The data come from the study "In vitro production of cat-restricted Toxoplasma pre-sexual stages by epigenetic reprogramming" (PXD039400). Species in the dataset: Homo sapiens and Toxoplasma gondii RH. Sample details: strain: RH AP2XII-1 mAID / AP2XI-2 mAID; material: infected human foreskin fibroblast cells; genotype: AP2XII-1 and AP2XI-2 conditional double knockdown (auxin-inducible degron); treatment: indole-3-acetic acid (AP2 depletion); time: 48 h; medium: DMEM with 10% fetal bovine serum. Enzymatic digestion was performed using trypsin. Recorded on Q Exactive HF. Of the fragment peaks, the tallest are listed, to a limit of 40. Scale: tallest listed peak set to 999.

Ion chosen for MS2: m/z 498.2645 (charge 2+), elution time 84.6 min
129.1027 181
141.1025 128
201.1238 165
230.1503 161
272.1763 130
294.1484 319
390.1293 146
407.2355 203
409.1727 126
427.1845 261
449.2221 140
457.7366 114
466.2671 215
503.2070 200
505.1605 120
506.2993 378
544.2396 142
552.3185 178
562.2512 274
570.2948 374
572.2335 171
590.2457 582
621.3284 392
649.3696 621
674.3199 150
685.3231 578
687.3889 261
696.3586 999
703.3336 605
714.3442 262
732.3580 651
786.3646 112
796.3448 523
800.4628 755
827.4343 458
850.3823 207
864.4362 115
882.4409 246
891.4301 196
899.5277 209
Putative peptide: LWTETFAK
Confidence: 0.90
Monoisotopic mass: 994.5124 Da; Error: +2.1 ppm; Share of listed intensity explained: 17%; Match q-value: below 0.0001
Peak assignments: 129.10 [y1-H2O] | 201.12 [y2-NH3] | 272.18 [a2] | 466.27 [y4] | 696.36 [y6] | 864.44 [y7-H2O] | 882.44 [y7]